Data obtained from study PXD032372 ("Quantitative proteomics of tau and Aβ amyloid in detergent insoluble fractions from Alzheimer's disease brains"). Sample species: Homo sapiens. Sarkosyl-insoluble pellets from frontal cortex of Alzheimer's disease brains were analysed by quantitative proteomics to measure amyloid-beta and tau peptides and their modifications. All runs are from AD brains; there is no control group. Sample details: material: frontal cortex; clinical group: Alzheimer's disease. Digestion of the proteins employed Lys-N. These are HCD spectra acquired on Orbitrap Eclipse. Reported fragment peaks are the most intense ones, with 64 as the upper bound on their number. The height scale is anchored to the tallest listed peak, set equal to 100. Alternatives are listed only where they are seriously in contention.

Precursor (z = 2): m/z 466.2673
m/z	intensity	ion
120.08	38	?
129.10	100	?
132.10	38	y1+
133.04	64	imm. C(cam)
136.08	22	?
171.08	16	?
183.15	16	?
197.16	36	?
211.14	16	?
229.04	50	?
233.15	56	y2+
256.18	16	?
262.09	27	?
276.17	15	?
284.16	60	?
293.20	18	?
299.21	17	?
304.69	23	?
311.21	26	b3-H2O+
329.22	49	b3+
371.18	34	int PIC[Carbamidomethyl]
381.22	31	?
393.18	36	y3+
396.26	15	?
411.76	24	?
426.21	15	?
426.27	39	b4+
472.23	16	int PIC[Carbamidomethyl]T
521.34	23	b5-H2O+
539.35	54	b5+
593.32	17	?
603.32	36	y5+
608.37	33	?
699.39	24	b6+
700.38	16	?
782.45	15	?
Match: KSIPIC[Carbamidomethyl]TL
Confidence: 0.99
Other possibilities: none
Formula: C41H74N10O12S | Theoretical neutral mass: 930.5208 Da | Error: -0.8 ppm | Intensity explained: 44% | Backbone bonds with an ion: 5 of 7 | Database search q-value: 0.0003 | Precursor neutral mass: 930.520 Da | Order not shown by the fragments: K1-I3